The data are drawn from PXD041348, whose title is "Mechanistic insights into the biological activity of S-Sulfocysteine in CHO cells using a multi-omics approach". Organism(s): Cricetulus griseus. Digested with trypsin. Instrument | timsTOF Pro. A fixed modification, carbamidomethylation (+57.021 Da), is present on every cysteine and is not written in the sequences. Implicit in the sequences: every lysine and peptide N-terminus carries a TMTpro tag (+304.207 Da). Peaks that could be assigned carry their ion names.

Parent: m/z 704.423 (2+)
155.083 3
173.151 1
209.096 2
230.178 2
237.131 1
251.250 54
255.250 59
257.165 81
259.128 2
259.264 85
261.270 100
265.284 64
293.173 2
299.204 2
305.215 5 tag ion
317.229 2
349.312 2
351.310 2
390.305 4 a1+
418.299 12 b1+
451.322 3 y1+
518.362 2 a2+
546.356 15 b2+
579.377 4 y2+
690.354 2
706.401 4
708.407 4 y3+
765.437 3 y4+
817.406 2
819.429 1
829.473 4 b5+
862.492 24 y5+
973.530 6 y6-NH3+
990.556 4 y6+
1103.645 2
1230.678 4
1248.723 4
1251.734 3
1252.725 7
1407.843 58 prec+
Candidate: IQPGEQK (90%)
PTMs: only the fixed ones
Theoretical neutral mass: 1406.8379 Da
Bond coverage: 6 of 6
Termini: one end was not made by the enzyme